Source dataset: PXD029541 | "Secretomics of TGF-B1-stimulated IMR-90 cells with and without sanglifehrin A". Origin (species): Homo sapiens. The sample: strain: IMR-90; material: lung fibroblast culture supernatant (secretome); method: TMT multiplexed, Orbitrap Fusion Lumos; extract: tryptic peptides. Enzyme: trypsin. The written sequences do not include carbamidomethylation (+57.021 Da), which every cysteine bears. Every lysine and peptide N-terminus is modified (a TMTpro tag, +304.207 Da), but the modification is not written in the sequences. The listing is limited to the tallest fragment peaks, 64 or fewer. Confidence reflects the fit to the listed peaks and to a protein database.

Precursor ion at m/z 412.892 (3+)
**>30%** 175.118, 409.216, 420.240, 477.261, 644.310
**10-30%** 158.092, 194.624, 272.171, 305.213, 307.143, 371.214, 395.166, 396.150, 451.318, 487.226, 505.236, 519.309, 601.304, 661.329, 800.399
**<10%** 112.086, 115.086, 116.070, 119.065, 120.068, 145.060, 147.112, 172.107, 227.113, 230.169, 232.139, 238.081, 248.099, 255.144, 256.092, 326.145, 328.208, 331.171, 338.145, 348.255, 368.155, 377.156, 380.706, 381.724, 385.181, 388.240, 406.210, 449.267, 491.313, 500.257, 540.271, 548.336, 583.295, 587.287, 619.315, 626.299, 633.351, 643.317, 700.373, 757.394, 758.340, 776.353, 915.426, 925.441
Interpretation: DGVGSEGRR 99%
Mods: only the fixed ones
Backbone bonds with an ion: 6 of 8
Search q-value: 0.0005
Protein: Collagen alpha-3(VI) chain (COL6A3, P12111)
Taxon: Homo sapiens
Residues the ladder does not order: S5-E6, G7-R8
Annotation: [(420.240, "b1"), (175.118, "y1"), (477.261, "b2"), (644.310, "y6-17"), (409.216, "y8^2+"), (305.213, "cleaved tag"), (371.214, "y3-17"), (194.624, "y3^2+"), (800.399, "y8-17"), (158.092, "y1-17"), (112.086, "Imm-R-17"), (587.287, "y5-17"), (500.257, "y4-17"), (633.351, "b4"), (548.336, "a3"), (388.240, "y3"), (380.706, "y7^2+"), (145.060, "internal-GS"), (331.171, "y6^2+"), (449.267, "a2")]